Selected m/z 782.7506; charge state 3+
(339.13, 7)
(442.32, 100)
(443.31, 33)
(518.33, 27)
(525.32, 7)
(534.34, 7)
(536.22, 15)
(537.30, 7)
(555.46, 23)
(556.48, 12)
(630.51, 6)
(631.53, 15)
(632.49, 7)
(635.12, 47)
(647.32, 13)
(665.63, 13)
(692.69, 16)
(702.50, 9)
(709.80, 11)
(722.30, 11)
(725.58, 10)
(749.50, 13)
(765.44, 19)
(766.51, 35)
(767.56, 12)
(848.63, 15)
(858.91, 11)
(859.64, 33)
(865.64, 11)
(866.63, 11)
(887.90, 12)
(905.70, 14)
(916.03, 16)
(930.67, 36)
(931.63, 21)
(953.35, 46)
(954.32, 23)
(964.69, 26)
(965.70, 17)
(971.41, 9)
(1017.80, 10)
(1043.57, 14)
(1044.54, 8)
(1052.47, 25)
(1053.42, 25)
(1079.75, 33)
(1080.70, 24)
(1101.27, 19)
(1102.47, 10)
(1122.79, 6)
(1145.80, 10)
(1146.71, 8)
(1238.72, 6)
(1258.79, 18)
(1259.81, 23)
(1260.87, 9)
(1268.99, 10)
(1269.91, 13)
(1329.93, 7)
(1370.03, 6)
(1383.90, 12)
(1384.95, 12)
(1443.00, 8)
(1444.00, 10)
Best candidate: (cam)-SVYEPLQTGLIAIDSM(ox)IPIGR
Certainty: 55%
Also possible: SVYE(cam)PLQTGLIAIDSM(ox)IPIGR (confidence 25%); none of these (confidence 20%)
Localization is not certain.
Precursor neutral mass: 2345.230 Da
Fragment matches (first sequence):
| m/z | ion |
|---|---|
| 442.32 | y4 |
| 555.46 | y5 +I |
| 702.50 | y6 +M(ox) |
| 1017.80 | y9 +IDS |
| 1052.47 | y19++ |
| 536.22 | b4 |
| 1145.80 | b10 |
| 1258.79 | b11 +I |
| 1329.93 | b12 +A |
| 665.63 | b12++ |
| 1443.00 | b13 +I |
| 722.30 | b13++ |
| 953.35 | b17++ |
| 518.33 | b4-H2O |
| 443.31 | y4 iso1 |
| 1146.71 | b10 iso1 |

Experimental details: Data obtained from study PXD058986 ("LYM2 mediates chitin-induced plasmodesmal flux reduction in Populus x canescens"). The material is from Populus tremula x Populus alba. The sample: strain: INRA 717-1B4; material: leaf; extract: chitin bead affinity pull-down, SDS-PAGE gel slice in-gel tryptic digest. The proteins had been digested by trypsin. Mass spectrometer: LTQ Orbitrap Velos. MS2 resolution: low (0.5 m/z tolerance).